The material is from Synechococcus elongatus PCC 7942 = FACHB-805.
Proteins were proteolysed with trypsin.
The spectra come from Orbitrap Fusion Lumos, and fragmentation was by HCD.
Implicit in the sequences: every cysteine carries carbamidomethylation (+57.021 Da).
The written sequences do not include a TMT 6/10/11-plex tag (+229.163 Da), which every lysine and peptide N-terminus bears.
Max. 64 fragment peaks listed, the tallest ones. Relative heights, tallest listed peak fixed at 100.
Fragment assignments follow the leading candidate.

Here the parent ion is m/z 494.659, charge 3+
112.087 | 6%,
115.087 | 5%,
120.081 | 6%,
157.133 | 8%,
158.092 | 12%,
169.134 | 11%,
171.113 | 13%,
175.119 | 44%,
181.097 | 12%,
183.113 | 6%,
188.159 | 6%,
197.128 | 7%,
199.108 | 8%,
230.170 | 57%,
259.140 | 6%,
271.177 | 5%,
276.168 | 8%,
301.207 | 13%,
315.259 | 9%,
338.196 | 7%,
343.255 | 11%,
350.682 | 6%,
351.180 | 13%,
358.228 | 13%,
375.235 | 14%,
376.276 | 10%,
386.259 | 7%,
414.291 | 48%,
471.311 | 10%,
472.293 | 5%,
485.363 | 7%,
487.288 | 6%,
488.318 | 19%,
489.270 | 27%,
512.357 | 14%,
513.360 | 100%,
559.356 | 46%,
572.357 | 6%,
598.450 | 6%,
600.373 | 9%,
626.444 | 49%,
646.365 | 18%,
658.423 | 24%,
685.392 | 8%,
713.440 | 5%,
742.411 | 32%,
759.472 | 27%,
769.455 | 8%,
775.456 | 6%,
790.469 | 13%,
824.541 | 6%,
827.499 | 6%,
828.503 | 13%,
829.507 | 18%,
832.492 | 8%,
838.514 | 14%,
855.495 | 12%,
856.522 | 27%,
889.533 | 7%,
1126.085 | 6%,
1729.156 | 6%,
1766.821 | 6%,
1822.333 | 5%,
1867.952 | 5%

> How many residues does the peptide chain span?
Peptide length = 12 residues.

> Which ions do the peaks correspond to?
175.119 is y1 +R | 276.168 is y2 +T | 375.235 is y3 +V | 488.318 is y4 +I | 559.356 is y5 +A | 658.423 is y6 +V | 759.472 is y7 +T | 856.522 is y8 +P | 301.207 is b1 +A | 414.291 is b2 +L | 513.360 is b3 +V | 626.444 is b4 +I | 824.541 is b6 +PT | 158.092 is y1-17 | 259.140 is y2-17 | 271.177 is y5-18^2 | 838.514 is y8-18 | 485.363 is a3 | 598.450 is a4 | 171.113 is int VA | 181.097 is int PT-18 | 199.108 is int PT | 112.087 is R-17 immonium | 230.170 is tag ion

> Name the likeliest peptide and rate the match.
#1 ALVIPTVAIVTR (confidence 99%)

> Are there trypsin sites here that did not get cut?
Missed sites: 0.

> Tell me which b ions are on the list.
b1, b2, b3, b4 and b6.